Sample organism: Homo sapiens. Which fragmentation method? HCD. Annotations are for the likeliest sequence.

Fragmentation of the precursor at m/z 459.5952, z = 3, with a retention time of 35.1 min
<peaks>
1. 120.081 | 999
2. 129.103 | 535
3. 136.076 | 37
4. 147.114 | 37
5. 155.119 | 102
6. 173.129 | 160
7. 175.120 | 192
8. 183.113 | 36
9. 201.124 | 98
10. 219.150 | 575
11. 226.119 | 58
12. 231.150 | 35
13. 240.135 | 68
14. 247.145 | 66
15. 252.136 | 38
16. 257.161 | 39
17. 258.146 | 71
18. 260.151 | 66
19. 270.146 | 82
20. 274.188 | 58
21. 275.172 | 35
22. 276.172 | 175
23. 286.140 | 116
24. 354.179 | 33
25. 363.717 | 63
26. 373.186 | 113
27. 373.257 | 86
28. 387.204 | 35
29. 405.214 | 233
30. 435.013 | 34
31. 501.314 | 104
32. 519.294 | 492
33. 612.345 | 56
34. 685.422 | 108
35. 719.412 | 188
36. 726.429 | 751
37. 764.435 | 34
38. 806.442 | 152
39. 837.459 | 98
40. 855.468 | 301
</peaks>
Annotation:
175.12  y1 +R
274.19  y2 +V
373.26  y3 +V
501.31  y4 +Q
726.43  y6 +PQ
363.72  y6(2+)
855.47  y7 +E
247.15  b2 +FV
257.16  y2-NH3
612.35  y5-NH3
837.46  y7-H2O
219.15  a2
226.12  int(PQ)
240.14  int(KE-H2O)
258.15  int(KE)
276.17  int(FK)
354.18  int(PQQ)
387.20  int(FKE-H2O)
405.21  int(FKE)
120.08  imm. F
Best hit: FVFKEPQQVVR
Posterior probability: 99%
Mods: none | Molecular formula: C65H101N17O16 | Monoisotopic mass: 1375.7612 Da | Precursor error: +1.8 ppm | Intensity explained: 62% | From protein: Alpha-ketoglutarate-dependent dioxygenase alkB homolog 3 (ALKBH3, Q96Q83) | Organism: Homo sapiens | Neutral mass: 1375.764 Da | Residues the ladder does not order: F1-V2, F3-K4, P6-Q7